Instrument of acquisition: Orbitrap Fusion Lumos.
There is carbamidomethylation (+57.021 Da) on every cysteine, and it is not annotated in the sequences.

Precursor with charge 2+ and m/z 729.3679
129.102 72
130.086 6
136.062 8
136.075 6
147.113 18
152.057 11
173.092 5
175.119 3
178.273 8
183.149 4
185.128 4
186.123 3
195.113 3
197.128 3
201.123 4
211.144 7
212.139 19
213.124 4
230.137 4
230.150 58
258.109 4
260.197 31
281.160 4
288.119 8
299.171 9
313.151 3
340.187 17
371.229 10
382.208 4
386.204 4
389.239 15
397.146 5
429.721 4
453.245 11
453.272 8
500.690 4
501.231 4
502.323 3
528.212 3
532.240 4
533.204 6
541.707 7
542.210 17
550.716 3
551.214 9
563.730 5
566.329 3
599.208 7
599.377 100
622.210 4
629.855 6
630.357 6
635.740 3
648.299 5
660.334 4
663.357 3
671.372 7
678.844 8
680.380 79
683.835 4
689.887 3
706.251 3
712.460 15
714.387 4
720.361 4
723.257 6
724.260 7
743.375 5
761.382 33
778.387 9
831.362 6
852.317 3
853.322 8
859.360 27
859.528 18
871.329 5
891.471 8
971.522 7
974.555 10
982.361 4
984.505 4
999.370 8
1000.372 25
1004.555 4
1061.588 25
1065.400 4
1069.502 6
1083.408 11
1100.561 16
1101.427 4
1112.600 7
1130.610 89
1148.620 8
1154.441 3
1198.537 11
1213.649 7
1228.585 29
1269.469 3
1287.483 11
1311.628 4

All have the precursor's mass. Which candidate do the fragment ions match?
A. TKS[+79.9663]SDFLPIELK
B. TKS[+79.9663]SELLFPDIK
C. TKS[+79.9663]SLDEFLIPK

A - TKS[+79.9663]SDFLPIELK. b and y ion matches: 18 for A, 10 for B and 8 for C.

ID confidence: confident, 99%
Explained peaks:
599.377: y5
1130.610: y10-H3PO4
680.380: precursor-H3PO4^2
129.102: y1-H2O
230.150: b2
761.382: b7-H3PO4
260.197: y2
1228.585: y10
859.360: b7
1061.588: y9
212.139: b2-H2O
147.113: y1
859.528: y7
340.187: int(PIE)
1100.561: b10-H3PO4
712.460: y6
389.239: y3
1198.537: b10
974.555: y8
371.229: y3-H2O
299.171: b3-H3PO4
678.844: y11^2
453.272: int(LPIE)
971.522: b9-H3PO4
599.208: b5
211.144: int(LP)
1213.649: b11-H3PO4
630.357: y11-H3PO4^2 13C
130.086: y1-NH3
831.362: a7
1069.502: b9
629.855: y11-H3PO4^2
648.299: b6-H3PO4
397.146: b3
501.231: b5-H3PO4
720.361: precursor-H2O^2
213.124: b2-NH3
183.149: int(LP-CO)
1311.628: b11
429.721: b8-H3PO4^2
386.204: b4-H3PO4
502.323: y4